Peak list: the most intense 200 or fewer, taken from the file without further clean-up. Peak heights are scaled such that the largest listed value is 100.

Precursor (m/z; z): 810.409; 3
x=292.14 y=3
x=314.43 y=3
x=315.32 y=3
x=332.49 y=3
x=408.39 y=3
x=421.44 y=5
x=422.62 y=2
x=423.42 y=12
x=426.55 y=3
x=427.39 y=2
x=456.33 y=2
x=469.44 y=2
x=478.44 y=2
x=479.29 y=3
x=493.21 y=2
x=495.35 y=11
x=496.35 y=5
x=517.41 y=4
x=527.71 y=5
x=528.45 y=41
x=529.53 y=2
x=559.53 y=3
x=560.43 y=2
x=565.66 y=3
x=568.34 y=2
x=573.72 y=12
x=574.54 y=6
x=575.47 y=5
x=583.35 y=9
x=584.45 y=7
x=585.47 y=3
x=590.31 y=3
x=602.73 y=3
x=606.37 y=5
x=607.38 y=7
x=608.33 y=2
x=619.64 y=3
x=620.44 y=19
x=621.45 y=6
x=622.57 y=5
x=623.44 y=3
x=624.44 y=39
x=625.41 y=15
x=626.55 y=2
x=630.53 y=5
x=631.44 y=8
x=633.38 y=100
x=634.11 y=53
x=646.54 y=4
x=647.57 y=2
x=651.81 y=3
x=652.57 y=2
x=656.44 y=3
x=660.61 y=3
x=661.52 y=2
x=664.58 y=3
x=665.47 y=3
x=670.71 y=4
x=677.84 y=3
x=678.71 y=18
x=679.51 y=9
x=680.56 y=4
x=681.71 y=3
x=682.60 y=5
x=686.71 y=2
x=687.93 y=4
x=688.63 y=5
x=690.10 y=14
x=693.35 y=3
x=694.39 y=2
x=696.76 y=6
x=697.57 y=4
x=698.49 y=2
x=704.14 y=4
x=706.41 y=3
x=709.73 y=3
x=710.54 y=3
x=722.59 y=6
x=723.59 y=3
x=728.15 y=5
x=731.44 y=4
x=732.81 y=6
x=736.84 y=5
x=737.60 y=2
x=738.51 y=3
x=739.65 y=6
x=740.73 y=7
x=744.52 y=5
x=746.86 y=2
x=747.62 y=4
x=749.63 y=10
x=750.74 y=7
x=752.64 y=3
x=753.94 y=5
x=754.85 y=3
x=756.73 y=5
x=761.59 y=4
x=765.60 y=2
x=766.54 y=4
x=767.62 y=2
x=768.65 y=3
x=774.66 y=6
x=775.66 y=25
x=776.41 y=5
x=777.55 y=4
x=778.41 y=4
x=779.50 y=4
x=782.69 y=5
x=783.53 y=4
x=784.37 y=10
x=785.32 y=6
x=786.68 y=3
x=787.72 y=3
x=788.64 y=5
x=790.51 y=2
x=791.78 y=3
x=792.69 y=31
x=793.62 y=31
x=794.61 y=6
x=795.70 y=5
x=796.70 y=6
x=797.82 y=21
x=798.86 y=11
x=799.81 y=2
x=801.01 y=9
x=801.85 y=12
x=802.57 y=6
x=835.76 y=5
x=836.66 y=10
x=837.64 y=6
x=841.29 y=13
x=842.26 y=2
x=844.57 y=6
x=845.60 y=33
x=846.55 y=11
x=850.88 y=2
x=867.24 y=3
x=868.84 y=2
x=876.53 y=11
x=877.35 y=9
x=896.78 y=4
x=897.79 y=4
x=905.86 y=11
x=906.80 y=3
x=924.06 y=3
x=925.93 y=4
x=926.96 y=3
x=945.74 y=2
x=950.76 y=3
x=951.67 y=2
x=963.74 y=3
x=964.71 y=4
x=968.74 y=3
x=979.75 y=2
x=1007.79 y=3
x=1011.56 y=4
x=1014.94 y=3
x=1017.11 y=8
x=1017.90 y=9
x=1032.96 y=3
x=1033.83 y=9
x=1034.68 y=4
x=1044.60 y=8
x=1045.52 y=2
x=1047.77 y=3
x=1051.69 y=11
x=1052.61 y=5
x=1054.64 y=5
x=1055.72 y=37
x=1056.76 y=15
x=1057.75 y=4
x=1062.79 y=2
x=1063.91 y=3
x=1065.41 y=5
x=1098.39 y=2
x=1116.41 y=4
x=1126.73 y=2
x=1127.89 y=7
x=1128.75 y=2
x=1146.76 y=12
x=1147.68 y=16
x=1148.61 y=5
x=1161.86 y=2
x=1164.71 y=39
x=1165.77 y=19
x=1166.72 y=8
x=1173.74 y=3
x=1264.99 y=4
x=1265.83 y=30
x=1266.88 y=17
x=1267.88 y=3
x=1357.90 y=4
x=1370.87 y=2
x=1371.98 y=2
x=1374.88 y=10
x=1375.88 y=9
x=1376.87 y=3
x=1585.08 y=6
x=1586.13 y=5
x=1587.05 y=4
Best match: SEFSQVASNTIPLPLPQPN[+0.9840]TC[+57.0215]K (0.90) / SEFSQVASNTIPLPLPQ[+0.9840]PNTC[+57.0215]K (0.05)
The fragments leave the site open.
Modifications: deamidation on N19 and carbamidomethylation on C21 | Formula: C106H169N27O36S | Calculated monoisotopic mass: 2428.1944 Da | Share of listed intensity explained: 43% | Bonds covered: 10 of 21 | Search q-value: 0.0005 | Protein's organism: Homo sapiens
Fragment matches under the best match: 408.39 is y3, 423.42 is y7(2+) or a4, 528.45 is y9(2+), 620.44 is y5, 621.45 is y5 M+1, 624.44 is y11-H2O(2+), 633.38 is y11(2+), 690.10 is y12(2+), 749.63 is b7, 784.37 is b15-H2O(2+), 797.82 is y14(2+), 836.66 is b8, 837.64 is b8 M+1, 841.29 is y15(2+), 845.60 is y7, 846.55 is y7 M+1, 876.53 is y16(2+), 905.86 is b17(2+), 1033.83 is y19(2+), 1051.69 is b10, 1052.61 is b10 M+1, 1055.72 is y9, 1056.76 is y9 M+1, 1146.76 is b11-H2O, 1147.68 is b11-NH3, 1148.61 is b11-NH3 M+1, 1164.71 is b11, 1165.77 is b11 M+1, 1265.83 is y11, 1266.88 is y11 M+1, 1374.88 is b13, 1375.88 is b13 M+1, 1585.08 is b15, 1586.13 is b15 M+1

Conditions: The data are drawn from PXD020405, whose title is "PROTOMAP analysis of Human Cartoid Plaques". The sample was obtained from Homo sapiens. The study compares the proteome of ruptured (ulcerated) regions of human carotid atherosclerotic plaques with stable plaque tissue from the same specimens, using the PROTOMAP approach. Experimental condition: material: carotid atherosclerotic plaque tissue; clinical group: carotid atherosclerosis; method: SDS-PAGE in-gel tryptic digest, label-free LC-MS/MS; fraction: gel band 3. Proteins were digested with trypsin. Spectra were acquired by CID fragmentation. Fragment masses are of low resolution, good to about 0.5 m/z.